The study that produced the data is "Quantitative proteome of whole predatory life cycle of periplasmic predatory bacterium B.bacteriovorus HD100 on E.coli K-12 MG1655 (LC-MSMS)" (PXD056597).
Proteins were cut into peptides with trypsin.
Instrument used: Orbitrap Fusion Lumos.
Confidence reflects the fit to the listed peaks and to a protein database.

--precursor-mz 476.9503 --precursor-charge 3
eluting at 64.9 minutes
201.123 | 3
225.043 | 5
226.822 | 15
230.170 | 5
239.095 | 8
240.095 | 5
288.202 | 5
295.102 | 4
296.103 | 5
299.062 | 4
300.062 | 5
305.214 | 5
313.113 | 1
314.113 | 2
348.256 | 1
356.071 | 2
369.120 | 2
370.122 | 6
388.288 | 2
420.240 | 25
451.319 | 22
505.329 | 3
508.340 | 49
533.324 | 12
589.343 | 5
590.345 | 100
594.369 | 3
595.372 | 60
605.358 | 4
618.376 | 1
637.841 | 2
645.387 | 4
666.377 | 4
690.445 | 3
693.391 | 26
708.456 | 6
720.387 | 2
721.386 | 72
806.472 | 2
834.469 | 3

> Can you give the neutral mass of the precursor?
Neutral mass = 3 × (m/z − 1.00728) = 1427.829 Da.

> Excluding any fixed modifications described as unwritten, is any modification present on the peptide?
Yes, it bears a TMTpro tag on the N-terminus and a TMTpro tag on K8.

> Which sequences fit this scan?
[TMTpro]-DIGMLSGK[TMTpro] (prob. 99%)

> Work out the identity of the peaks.
internal LS = 201.123; tag ion = 305.214; b1 = 420.240; y1 = 451.319; a2 = 505.329; y2 = 508.340; b2 = 533.324; b3 = 590.345; y3 = 595.372; y4-H2O = 690.445; a4 = 693.391; y4 = 708.456; b4 = 721.386; a5 = 806.472; b5 = 834.469

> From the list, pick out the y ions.
y1, y2, y3 and y4.